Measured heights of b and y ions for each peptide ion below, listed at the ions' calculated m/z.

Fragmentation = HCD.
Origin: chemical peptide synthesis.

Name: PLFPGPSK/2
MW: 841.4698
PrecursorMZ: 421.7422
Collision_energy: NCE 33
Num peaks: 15
147.113 15 y1
211.144 73 b2
234.145 5 y2
243.140 3 y5 2+
316.674 2 y6 2+
331.198 23 y3
358.213 9 b3
388.219 26 y4
455.265 1 b4
485.272 100 y5
512.287 6 b5
609.340 1 b6
632.340 54 y6
696.372 1 b7
745.424 17 y7

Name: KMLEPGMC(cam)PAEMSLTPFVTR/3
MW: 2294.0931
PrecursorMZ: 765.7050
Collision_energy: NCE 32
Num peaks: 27
175.119 15 y1
276.167 7 y2
310.182 18 y5 2+
373.227 4 b3
375.235 7 y3
474.211 5 b8 2+
502.269 28 b4
522.303 7 y4
522.737 4 b9 2+
558.256 3 b10 2+
599.322 3 b5
619.356 100 y5
622.777 8 b11 2+
656.344 9 b6
688.297 2 b12 2+
720.404 63 y6
787.384 21 b7
833.488 33 y7
897.423 3 y16 2+
920.520 63 y8
947.415 33 b8
1051.560 34 y9
1115.505 12 b10
1180.603 16 y10
1244.547 14 b11
1251.640 5 y11
1348.693 7 y12

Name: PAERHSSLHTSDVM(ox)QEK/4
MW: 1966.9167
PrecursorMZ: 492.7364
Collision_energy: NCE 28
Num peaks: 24
147.113 21 y1
169.097 12 b2
296.154 14 b5 2+
339.174 36 b9 3+
372.856 46 b10 3+
401.861 28 y10 3+
401.867 28 b11 3+
439.728 14 b8 2+
440.209 84 b12 3+
454.241 15 b4
473.232 15 b13 3+
508.257 64 b9 2+
522.244 17 b14 3+
551.249 24 y4
557.602 11 y14 3+
600.616 18 y15 3+
624.295 100 y16 3+
650.318 33 y5
659.810 43 b12 2+
709.345 33 b13 2+
765.345 43 y6
782.862 13 b14 2+
852.377 45 y7
878.448 21 b8

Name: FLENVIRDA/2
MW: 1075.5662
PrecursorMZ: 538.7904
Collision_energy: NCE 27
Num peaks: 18
205.082 2 y2
261.160 35 b2
287.171 1 y5 2+
361.183 17 y3
390.202 7 b3
408.714 2 y7 2+
436.753 2 b7 2+
465.256 4 y8 2+
474.267 36 y4
494.267 2 b8 2+
504.245 4 b4
573.336 12 y5
603.314 6 b5
687.378 40 y6
716.398 1 b6
816.421 100 y7
872.499 2 b7
929.505 12 y8

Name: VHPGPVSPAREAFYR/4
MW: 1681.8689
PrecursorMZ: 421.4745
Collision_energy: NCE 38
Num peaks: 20
175.119 59 y1
237.135 69 b2
244.634 7 b5 2+
334.187 3 b3
337.179 9 y8 3+
338.182 13 y2
391.209 67 b4
421.219 6 y6 2+
456.738 37 y7 2+
485.251 8 y3
488.262 16 b5
505.264 100 y8 2+
548.780 55 y9 2+
556.288 15 y4
587.330 12 b6
598.315 4 y10 2+
673.354 5 b13 2+
674.362 2 b7
675.352 3 y12 2+
685.330 18 y5

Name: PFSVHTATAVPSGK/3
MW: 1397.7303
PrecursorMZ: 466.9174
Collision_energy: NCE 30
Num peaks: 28
147.113 13 y1
194.613 3 y4 2+
204.134 14 y2
245.128 10 b2
284.648 22 b5 2+
291.166 9 y3
332.160 5 b3
335.171 23 b6 2+
370.690 10 b7 2+
388.219 100 y4
421.214 6 b8 2+
431.229 6 b4
456.732 8 b9 2+
484.762 19 y10 2+
487.287 11 y5
506.267 2 b10 2+
534.296 4 y11 2+
558.325 11 y6
568.288 6 b5
577.812 12 y12 2+
651.346 26 y13 2+
659.372 24 y7
669.336 1 b6
730.409 16 y8
831.457 12 y9
912.457 6 b9
968.516 3 y10
1011.526 3 b10

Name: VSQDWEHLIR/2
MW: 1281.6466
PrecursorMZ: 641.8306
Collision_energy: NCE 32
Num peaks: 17
175.119 52 y1
187.108 14 b2
288.203 29 y2
401.287 28 y3
427.238 13 y6 2+
430.193 12 b4
484.751 11 y7 2+
538.346 63 y4
548.780 22 y8 2+
592.296 100 y9 2+
667.389 62 y5
853.468 69 y6
882.374 11 b7
968.495 84 y7
995.458 12 b8
1096.553 34 y8
1183.585 29 y9

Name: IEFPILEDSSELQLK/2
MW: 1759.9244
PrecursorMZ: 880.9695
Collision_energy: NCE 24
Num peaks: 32
147.113 3 y1
243.134 44 b2
260.197 4 y2
388.255 4 y3
390.202 17 b3
487.255 5 b4
501.340 3 y4
581.304 1 y10 2+
600.339 9 b5
630.382 2 y5
637.846 1 y11 2+
686.372 97 y12 2+
713.423 9 b6
717.414 3 y6
759.906 100 y13 2+
804.446 6 y7
824.427 1 y14 2+
842.466 4 b7
919.473 15 y8
957.493 1 b8
1044.525 1 b9
1048.516 23 y9
1131.557 1 b10
1161.600 23 y10
1260.599 1 b11
1274.684 6 y11
1371.737 43 y12
1373.683 1 b12
1501.742 1 b13
1518.805 7 y13
1614.826 1 b14
1647.848 1 y14

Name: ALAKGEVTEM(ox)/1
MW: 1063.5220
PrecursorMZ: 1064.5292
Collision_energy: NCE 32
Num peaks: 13
166.053 15 y1
185.128 23 b2
256.166 19 b3
384.261 20 b4
396.144 11 y3
441.282 29 b5
570.325 95 b6
669.393 100 b7
681.276 10 y6
770.441 19 b8
809.371 25 y7
880.408 21 y8
899.483 36 b9

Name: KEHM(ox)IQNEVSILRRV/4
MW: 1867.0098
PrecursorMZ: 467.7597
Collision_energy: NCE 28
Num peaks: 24
118.086 4 y1
258.145 1 b2
271.623 13 b4 2+
328.165 17 b5 2+
328.732 1 y5 2+
372.248 10 y6 2+
392.195 17 b6 2+
395.204 12 b3
405.239 3 y10 3+
421.782 25 y7 2+
442.933 2 y11 3+
449.216 4 b7 2+
486.303 23 y8 2+
491.945 6 y12 3+
513.737 5 b8 2+
537.631 9 y13 3+
542.239 9 b4
543.325 100 y9 2+
580.646 3 y14 3+
584.318 3 b14 3+
607.354 64 y10 2+
655.323 4 b5
663.896 12 y11 2+
737.414 3 y12 2+

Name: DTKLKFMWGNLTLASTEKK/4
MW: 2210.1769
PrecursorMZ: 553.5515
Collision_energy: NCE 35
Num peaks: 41
138.108 2 y2 2+
147.113 40 y1
173.092 25 b3 2+
217.082 16 b2
253.153 5 y4 2+
275.208 38 y2
296.669 17 y5 2+
332.187 23 y6 2+
345.177 7 b3
367.216 3 b6 2+
388.729 14 y7 2+
404.250 12 y3
407.874 1 b10 3+
432.736 3 b7 2+
439.253 5 y8 2+
458.261 15 b4
479.252 12 b12 3+
495.795 1 y9 2+
505.298 26 y4
525.776 5 b8 2+
552.817 4 y10 2+
581.327 9 y11 2+
585.315 2 y15 3+
586.356 5 b5
592.330 79 y5
611.308 52 b10 2+
623.010 2 y16 3+
663.367 100 y6
665.708 2 y17 3+
667.850 22 b11 2+
674.367 6 y12 2+
699.391 4 y18 3+
718.374 16 b12 2+
733.424 3 b6
774.916 2 b13 2+
776.451 39 y7
864.465 4 b7
877.499 11 y8
1050.544 3 b8
1107.566 2 b9
1221.609 2 b10

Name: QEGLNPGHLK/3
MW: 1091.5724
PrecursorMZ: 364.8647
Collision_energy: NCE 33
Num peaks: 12
147.113 21 y1
199.132 2 y3 2+
258.108 7 b2
260.197 10 y2
276.169 53 y5 2+
315.130 14 b3
333.190 7 y6 2+
397.256 11 y3
428.214 4 b4
454.277 29 y4
551.330 100 y5
665.373 11 y6